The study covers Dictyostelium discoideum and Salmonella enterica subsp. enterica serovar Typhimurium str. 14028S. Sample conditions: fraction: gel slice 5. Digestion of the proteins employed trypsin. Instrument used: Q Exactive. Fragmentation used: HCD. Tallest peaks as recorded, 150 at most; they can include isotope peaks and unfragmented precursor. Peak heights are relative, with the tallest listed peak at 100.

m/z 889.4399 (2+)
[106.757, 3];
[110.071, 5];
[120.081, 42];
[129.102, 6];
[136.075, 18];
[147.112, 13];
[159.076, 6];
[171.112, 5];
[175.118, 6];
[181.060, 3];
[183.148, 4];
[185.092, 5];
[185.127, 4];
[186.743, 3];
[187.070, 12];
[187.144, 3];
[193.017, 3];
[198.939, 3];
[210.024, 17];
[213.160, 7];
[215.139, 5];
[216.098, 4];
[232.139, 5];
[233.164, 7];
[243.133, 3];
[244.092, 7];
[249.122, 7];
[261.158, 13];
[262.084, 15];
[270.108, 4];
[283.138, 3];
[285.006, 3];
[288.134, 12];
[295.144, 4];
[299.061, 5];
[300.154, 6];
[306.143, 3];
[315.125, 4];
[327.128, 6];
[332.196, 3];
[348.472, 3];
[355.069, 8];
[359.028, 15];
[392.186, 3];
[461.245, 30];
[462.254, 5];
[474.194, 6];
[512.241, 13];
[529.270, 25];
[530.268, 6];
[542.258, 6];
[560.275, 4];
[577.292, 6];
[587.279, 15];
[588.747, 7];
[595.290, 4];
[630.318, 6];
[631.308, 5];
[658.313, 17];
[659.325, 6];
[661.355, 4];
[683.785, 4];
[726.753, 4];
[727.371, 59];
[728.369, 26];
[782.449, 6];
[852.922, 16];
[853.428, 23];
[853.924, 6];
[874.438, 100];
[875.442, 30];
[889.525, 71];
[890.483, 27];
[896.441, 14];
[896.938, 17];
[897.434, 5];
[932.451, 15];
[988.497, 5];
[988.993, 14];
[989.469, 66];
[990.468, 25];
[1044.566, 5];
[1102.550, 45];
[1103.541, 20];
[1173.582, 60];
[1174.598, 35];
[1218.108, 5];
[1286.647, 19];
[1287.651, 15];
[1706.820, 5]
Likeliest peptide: GEGTFLAIDFPTPAE[+57.0215]R [more likely than not, 70%]
Neutral mass: 1776.865 Da
Peaks accounted for:
120.081,immonium F
159.076,a2
175.118,y1
185.127,internal LA
187.070,b2
216.098,a3
233.164,internal FL-CO
244.092,b3
249.122,internal TF
261.158,internal FL
288.134,internal GTF-H2O
300.154,internal AID
306.143,internal GTF
327.128,b4-H2O
332.196,internal FLA
474.194,b5-H2O
512.241,y4-NH3
529.270,y4
587.279,b6-H2O
630.318,y5
658.313,b7-H2O
727.371,y6
728.369,y6 isotope
874.438,y7
875.442,y7 isotope
989.469,y8
990.468,y8 isotope
1102.550,y9
1173.582,y10